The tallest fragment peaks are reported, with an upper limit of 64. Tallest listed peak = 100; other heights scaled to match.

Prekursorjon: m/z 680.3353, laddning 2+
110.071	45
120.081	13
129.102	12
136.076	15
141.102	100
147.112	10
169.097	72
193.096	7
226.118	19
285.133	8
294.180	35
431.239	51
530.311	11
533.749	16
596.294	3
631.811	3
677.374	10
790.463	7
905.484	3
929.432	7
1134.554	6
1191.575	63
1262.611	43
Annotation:
| m/z | ion |
|---|---|
| 147.11 | y1 |
| 294.18 | y2 |
| 431.24 | y3 |
| 530.31 | y4 |
| 677.37 | y5 |
| 790.46 | y6 |
| 905.48 | y7 |
| 1134.55 | y10 |
| 1191.58 | y11 |
| 596.29 | y11++ |
| 1262.61 | y12 |
| 631.81 | y12++ |
| 169.10 | b2 |
| 226.12 | b3 |
| 929.43 | b10 |
| 533.75 | b11++ |
| 129.10 | y1-H2O |
| 141.10 | a2 |
| 285.13 | HF internal |
| 110.07 | immonium H |
| 120.08 | immonium F |
Peptide call: PAGGGDDLFVHFK - firm, 99%
Calculated mass: 1358.6619 Da | Error: -4.3 ppm | Explained intensity: 96% | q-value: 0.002 | Protein match: Nucleic acid cold-shock chaperone (cspA-II, Q88K29) | Residues: 23-35 | Observed mass: 1358.656 Da | Cleavage: one end was not made by the enzyme | Residues whose order the peaks leave open: G4-D6

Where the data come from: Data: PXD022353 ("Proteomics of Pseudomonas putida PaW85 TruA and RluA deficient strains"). This sample is of Pseudomonas putida KT2440 origin. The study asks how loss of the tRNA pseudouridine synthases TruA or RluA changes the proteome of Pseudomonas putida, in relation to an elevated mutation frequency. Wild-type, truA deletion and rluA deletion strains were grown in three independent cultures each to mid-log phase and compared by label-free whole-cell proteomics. Sample conditions: strain: PaW85 (KT2440 isogenic); material: whole cells; genotype: wild type; medium: M9 glucose + casamino acids; time: mid-log phase. Enzyme: trypsin. Measurements were performed with LTQ Orbitrap XL as the instrument.